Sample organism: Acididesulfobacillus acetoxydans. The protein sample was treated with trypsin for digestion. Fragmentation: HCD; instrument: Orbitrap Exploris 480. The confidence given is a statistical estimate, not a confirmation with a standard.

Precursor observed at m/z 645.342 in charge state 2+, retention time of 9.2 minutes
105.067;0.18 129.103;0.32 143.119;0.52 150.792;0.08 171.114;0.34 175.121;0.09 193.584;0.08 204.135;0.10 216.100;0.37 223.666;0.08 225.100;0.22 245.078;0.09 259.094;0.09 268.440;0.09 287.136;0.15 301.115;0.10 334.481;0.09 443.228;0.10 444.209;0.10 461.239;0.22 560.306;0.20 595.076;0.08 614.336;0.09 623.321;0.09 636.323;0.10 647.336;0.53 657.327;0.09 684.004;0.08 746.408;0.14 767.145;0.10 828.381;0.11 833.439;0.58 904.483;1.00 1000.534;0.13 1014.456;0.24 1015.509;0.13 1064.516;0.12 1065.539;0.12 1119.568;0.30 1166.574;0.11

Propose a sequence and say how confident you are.
AVSQASVSVQEGK (prob. 0.99)

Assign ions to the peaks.
y1-H2O (129.10); a2 (143.12); b2 (171.11); y2 (204.14); int SQ (216.10); int SQA (287.14); y4-H2O (443.23); y4-NH3 (444.21); y4 (461.24); y5 (560.31); y6 (647.34); y7 (746.41); y8 (833.44); y9 (904.48); y10-NH3 (1015.51); y11 (1119.57)

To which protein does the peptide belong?
Glutamate-ammonia ligase (DEACI_1898, A0A8S0WND1), residues 608 to 620.